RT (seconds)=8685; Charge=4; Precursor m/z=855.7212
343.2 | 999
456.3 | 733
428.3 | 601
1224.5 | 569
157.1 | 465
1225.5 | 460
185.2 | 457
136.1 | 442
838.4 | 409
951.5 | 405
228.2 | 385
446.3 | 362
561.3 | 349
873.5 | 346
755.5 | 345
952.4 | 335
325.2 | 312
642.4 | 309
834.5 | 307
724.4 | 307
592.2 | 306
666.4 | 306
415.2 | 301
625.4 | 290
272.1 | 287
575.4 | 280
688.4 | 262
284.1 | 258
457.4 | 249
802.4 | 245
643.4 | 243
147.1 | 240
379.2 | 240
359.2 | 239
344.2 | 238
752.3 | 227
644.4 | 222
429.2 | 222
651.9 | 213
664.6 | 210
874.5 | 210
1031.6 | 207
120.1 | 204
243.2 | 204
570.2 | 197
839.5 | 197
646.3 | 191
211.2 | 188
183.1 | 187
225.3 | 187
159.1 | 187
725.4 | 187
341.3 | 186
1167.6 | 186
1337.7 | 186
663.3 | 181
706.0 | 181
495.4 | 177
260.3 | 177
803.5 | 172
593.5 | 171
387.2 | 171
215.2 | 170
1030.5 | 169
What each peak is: 136.1 Y immonium; 147.1 y1; 157.1 a2; 159.1 W immonium; 185.2 b2; 243.2 y2-NH3; 260.3 y2; 325.2 b4-H2O; 343.2 b4; 428.3 y3-H2O; 429.2 y3-H2O isotope; 446.3 y3; 456.3 b5; 457.4 b5 isotope; 561.3 y4; 666.4 b7; 724.4 y5; 725.4 y5 isotope; 834.5 b9; 838.4 y6; 839.5 y6 isotope; 951.5 y7; 1030.5 b11; 1167.6 y9; 1224.5 y10; 1225.5 y10 isotope; 1337.7 y11
Leading candidate: AITGLPLPAPVINAPSVMINLIGSELNYDWLK
Assignment confidence: near certain, 99%
Not ruled out: none
Mods: none | Precursor error: -0.5 ppm | Bonds covered: 16 of 31 | Precursor neutral mass: 3418.856 Da

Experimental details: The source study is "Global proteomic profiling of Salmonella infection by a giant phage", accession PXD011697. The analysed material came from Salmonella phage SPN3US. Recorded for this sample: material: cells; medium: M9CA medium with glucose. The protease here was trypsin. These spectra were measured on Orbitrap Fusion Lumos. Expect fragment mass errors of up to 0.5 m/z.